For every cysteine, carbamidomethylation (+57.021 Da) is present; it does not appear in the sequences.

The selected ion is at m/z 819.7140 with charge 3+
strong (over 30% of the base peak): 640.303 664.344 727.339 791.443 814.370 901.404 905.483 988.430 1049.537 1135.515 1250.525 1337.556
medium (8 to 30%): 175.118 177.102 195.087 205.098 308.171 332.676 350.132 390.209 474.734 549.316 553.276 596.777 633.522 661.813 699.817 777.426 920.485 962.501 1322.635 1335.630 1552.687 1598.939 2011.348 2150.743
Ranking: {"GHLLQDLQGSASDFSSSSSYSQR": "confident"}
Modified residues: none; Chemical formula: C102H157N31O40; Theoretical neutral mass: 2456.1204 Da; Precursor error: -0.1 ppm; Share of listed intensity explained: 78%; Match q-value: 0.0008; Neutral mass: 2456.120 Da; Peptide ends: one end was not made by the enzyme; Order not fixed by the main ion series: G1-H2, L4-Q5, S21-Q22
Assigned peaks: 175.118 y1, 390.209 y3, 553.276 y4, 640.303 y5, 727.339 y6, 814.370 y7, 901.404 y8, 988.430 y9, 1135.515 y10, 1250.525 y11, 1337.556 y12, 195.087 b2, 308.171 b3, 549.316 b5, 664.344 b6, 332.676 b6²⁺, 777.426 b7, 905.483 b8, 962.501 b9, 1049.537 b10, 1322.635 b13, 661.813 b13²⁺, 350.132 SDF internal

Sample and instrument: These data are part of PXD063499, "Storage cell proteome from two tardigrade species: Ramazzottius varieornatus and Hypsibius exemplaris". The study's record names Ramazzottius varieornatus and Hypsibius exemplaris. Conditions of this sample: material: storage cells; treatment: starved 48 h. Protein cleavage by trypsin. How were the spectra acquired? On Orbitrap Exploris 480, using HCD.